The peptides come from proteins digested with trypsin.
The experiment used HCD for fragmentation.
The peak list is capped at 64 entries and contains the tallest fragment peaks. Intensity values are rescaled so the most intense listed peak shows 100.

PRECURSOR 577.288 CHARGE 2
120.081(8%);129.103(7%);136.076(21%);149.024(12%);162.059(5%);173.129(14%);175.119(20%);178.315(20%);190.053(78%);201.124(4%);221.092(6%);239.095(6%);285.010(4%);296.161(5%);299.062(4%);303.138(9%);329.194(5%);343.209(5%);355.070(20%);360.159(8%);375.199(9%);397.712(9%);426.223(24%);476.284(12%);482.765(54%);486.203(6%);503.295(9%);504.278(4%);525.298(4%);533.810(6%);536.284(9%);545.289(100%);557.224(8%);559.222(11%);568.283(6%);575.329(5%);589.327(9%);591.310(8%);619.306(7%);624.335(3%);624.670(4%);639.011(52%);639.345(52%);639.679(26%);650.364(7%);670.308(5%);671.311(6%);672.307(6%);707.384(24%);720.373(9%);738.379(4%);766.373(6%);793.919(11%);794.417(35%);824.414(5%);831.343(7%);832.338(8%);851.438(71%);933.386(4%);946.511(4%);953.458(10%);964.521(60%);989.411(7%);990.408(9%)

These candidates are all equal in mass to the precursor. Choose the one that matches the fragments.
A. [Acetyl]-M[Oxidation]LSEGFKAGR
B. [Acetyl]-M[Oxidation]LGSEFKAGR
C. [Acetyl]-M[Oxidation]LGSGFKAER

[Acetyl]-M[Oxidation]LGSGFKAER, labeled C. Matches among the b and y ions: 7 for A, 11 for B and 14 for C.

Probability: 0.99
Matched peaks: 120.081 (immonium F), 162.059 (a1), 175.119 (y1), 190.053 (b1), 296.161 (b3-CH4SO), 303.138 (b2), 360.159 (b3), 375.199 (y3), 397.712 (y7++), 426.223 (y8++), 482.765 (y9++), 486.203 (b5-H2O), 503.295 (y4), 545.289 (parent-CH4SO++), 568.283 (parent-H2O++), 650.364 (y5), 707.384 (y6), 794.417 (y7), 851.438 (y8), 946.511 (y9-H2O), 964.521 (y9)